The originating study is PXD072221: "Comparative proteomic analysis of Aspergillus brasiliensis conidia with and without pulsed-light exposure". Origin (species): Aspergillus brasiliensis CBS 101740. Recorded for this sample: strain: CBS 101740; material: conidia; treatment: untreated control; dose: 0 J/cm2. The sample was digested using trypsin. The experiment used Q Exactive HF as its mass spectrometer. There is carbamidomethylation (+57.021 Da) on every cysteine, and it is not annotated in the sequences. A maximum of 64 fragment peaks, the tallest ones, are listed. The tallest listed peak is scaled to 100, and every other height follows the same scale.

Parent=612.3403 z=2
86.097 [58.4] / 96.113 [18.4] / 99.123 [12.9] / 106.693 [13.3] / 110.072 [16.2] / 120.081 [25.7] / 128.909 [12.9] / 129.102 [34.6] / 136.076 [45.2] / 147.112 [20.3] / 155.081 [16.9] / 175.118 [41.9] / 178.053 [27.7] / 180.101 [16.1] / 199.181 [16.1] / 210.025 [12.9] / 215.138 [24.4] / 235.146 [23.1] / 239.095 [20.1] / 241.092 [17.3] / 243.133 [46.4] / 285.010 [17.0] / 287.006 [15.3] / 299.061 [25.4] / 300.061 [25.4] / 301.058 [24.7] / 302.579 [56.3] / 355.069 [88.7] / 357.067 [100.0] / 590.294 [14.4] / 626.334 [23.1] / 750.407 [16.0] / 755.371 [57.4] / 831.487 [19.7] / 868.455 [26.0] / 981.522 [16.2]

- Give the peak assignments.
  immonium L/I 86.097, immonium H 110.072, y1 175.118, a2 215.138, b2 243.133, y5 626.334, y6 755.371, y7 868.455

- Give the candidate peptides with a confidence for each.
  {"ELLLESVQHR": "near certain"}

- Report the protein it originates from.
  Glutamine amidotransferase type-2 domain-containing protein (ASPBRDRAFT_56754, A0A1L9UEC3), residues 254 to 263.

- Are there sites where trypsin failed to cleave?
  No missed cleavages.